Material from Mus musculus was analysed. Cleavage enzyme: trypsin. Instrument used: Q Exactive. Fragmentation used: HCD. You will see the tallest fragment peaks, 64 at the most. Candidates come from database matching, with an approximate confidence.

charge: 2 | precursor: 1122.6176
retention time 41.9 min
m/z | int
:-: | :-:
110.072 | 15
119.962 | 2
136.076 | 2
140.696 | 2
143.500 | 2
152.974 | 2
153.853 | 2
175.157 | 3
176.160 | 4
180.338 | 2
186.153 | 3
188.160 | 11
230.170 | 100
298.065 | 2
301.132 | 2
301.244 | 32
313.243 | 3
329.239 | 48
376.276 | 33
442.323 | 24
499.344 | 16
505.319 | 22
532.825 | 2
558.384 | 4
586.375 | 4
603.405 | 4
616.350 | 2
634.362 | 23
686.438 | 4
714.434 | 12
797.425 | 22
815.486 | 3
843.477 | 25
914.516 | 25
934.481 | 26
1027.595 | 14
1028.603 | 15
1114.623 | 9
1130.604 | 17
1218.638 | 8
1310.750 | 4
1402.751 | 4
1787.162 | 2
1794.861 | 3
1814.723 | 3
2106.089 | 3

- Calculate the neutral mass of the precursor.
  A neutral mass of 2243.221 Da follows from (m/z − 1.00728) × 2.

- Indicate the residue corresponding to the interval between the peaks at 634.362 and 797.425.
  The gap equals 163.063 and corresponds to tyrosine (Y), which has a residue mass of 163.063.

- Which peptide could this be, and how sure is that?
  (+229.16)-VLGSQEALSPVHYEEK(+229.16) - very strong, 99%

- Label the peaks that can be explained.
    230.170 tag ion
  329.239 b1
  376.276 y1
  301.244 a1
  934.481 y5
  843.477 b6
  914.516 b7
  442.323 b2
  634.362 y3
  797.425 y4
  505.319 y2
  1130.604 y7
  499.344 b3
  110.072 immonium H
  1028.603 b8+i
  1027.595 b8
  714.434 b5
  1114.623 b9
  586.375 b4
  558.384 a4
  1310.750 b11
  686.438 a5
  815.486 a6
  301.132 internal-HY
  616.350 y3-H2O
  136.076 immonium Y

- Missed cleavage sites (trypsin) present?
  No, none.